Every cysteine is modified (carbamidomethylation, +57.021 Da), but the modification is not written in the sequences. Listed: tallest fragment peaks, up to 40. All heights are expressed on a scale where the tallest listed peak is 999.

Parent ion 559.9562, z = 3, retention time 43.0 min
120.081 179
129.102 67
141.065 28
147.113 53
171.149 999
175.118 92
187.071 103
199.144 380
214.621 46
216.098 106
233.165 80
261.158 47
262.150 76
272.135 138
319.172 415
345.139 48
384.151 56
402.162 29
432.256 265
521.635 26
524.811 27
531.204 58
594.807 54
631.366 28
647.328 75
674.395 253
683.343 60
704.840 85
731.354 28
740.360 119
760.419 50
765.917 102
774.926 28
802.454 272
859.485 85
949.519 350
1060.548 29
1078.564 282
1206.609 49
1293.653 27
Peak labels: 175.118 = y1 +R, 262.150 = y2 +S, 319.172 = y3 +G, 432.256 = y4 +L, 674.395 = y5 +K(+114.04), 802.454 = y6 +Q, 949.519 = y7 +F, 1078.564 = y8 +E, 1206.609 = y9 +Q, 1293.653 = y10 +S, 647.328 = y10++, 704.840 = y11++ +D, 740.360 = y12++ +A, 199.144 = b2 +VV, 1060.548 = y8-H2O, 594.807 = y9-H2O++, 731.354 = y12-H2O++, 171.149 = a2, 187.071 = int AD, 216.098 = int SQ, 345.139 = int SQE, 402.162 = int ADSQ, 120.081 = imm F
Leading candidate: VVADSQEFQK(+114.04)LGSR
Match confidence: confident
Next best: none
Modifications: a diglycine remnant of ubiquitin on K10; Molecular formula: C71H116N22O25; Monoisotopic mass: 1676.8482 Da; Peptide ends: one end was not made by the enzyme; Order not fixed by the main ion series: none

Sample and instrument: Sample species: Mus musculus. Conditions of this sample: material: macrophages; treatment: vehicle (PBS); extract: K-ε-GG ubiquitin remnant peptide enrichment. Proteolysis was carried out with trypsin. Instrument: Q Exactive; fragmentation: HCD.